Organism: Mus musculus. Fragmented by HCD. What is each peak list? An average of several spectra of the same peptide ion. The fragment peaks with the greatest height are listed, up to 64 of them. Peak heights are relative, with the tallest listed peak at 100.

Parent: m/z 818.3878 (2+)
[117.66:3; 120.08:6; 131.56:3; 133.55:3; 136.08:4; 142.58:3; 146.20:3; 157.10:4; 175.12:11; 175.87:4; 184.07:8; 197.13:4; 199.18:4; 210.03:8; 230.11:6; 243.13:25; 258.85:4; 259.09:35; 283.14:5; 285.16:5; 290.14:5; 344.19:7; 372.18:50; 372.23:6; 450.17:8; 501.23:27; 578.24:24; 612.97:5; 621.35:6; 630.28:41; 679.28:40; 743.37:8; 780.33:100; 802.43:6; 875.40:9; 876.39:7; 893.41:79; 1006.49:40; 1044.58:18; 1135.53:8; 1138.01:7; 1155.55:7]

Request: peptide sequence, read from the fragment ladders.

The precursor at m/z 818.3878 with charge 2+ has a neutral mass of 1634.761 Da.

y ions: C-terminus first, starting mass water plus a proton (19.018):
y1 175.12: +156.10 = R
y2 290.14: +115.02 = D
y ion 450.17: +160.03 = a gap that could be C + G
y ion 578.24: +128.07 = Q
y ion 679.28: +101.04 = T
y ion 780.33: +101.05 = T
y ion 893.41: +113.08 = L/I
y ion 1006.49: +113.08 = L/I
y ion 1135.53: +129.04 = E
Subtracting the last y ion from MH+: 500.24 = an unassigned stretch

The b ladder begins at 1.007 (a proton) and is read from the N-terminus:
b ion 501.23: +500.22 = an unassigned stretch
b ion 630.28: +129.05 = E
b ion 743.37: +113.09 = L/I

From these steps alone: <gap 500.22>ELLTTQ<gap 160.03>DR. Leu and Ile weigh the same, so both are written L.

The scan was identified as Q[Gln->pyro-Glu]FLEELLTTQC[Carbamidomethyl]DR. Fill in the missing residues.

Gap 500.22 -> Q[Gln->pyro-Glu]FLE (500.227)
Gap 160.03 -> C[Carbamidomethyl] (160.031)
Its calculated mass is 1634.761 Da, and the precursor gives 1634.761.

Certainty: 99%
Ions assigned: 120.08 (Imm-F), 175.12 (y_1), 230.11 (int. TQ), 243.13 (int. LE), 259.09 (int. EE), 290.14 (y_2), 344.19 (a_3), 450.17 (y_3), 501.23 (b_4), 578.24 (y_4), 630.28 (b_5), 679.28 (y_5), 743.37 (b_6), 780.33 (y_6), 875.40 (y_7-H2O), 876.39 (y_7-NH3), 893.41 (y_7), 1006.49 (y_8), 1135.53 (y_9)